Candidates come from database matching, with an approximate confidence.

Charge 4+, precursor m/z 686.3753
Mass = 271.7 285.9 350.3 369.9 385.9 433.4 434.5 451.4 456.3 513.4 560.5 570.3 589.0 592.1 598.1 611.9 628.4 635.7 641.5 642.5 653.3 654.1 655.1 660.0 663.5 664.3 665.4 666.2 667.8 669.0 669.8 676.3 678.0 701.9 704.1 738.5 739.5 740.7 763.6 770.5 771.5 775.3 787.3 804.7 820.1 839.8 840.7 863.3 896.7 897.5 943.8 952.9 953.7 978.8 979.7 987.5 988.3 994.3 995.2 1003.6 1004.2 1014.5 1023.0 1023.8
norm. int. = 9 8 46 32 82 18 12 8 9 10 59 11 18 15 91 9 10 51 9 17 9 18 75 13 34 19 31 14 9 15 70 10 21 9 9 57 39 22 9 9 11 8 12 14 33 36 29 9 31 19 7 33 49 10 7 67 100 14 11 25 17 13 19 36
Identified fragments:
m/z 513.4: y5
m/z 641.5: y6 +Q
m/z 738.5: y7 +P
m/z 369.9: y7++
m/z 655.1: y12++
m/z 987.5: y18++
m/z 1023.0: y19++ +A
m/z 433.4: b1 +(+304.21)-Q
m/z 285.9: b2++ +H
m/z 350.3: b3++ +E
m/z 770.5: b4 +A
m/z 385.9: b4++
m/z 775.3: b11++
m/z 635.7: b14+++ +ELL
m/z 943.8: b14-H2O++
m/z 994.3: b15-H2O++
m/z 598.1: y11++ or b13+++
m/z 839.8: y8 or b12++
m/z 952.9: b14++ or y9
Suggested sequence: (+304.21)-QHEAPSNRPLNELLTPQGPSPR (confidence 0.99)
Chemical formula: C112[13C]7H193N35[15N]2O37; Theoretical neutral mass: 2741.4534 Da; Mass error: +6.8 ppm; Matched intensity: 41%; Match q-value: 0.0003; Species: Homo sapiens

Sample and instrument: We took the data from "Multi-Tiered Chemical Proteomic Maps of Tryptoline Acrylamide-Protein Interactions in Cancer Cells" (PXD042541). The biological source of the sample is Homo sapiens. The enzyme used for digestion was trypsin. Frag. method: CID. The fragment scans are low resolution (about ±0.5 m/z).